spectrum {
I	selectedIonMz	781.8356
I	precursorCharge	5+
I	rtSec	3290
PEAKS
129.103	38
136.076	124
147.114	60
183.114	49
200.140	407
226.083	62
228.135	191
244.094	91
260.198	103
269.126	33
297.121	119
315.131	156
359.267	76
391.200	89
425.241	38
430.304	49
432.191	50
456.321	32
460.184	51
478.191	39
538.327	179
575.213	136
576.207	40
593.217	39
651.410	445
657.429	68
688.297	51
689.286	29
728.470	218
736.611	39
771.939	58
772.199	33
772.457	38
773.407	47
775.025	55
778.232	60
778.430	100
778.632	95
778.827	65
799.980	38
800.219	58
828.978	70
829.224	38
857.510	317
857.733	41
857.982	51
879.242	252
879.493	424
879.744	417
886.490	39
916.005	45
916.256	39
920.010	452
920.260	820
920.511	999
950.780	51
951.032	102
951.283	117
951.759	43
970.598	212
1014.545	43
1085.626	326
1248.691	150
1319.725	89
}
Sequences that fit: {"NLYSDDIPHALREKRTTVVAQLKQLQAETEPIVK selected as M+1": "60%", "none of these": "40%"}
Neutral mass: 3904.142 Da (M+1 peak)
Labelled peaks:
- a2, 200.140
- b2, 228.135
- imm Y, 136.076
- p-17(5+) isotope, 778.430
- p-17(5+) 2nd isotope, 778.632
- b3, 391.200
- y3, 359.267
- p-17(5+) 3rd isotope, 778.827
- p-17(5+), 778.232
- y1, 147.114
- y9, 1014.545
- y8, 886.490
- y1-18, 129.103
- y4, 456.321
Probably mixed in: ENAYDLEANLAVLK, charge 2, m/z 781.91; its peaks: b2 244.094, y2 260.198, b3 315.131, y4 430.304, y6 657.429, y7 728.470, y8 857.510, y9 970.598, y10 1085.626, y11 1248.691, y12 1319.725

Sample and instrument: Sampled organism(s): Homo sapiens. enzyme=trypsin. Fragment ions were generated by HCD.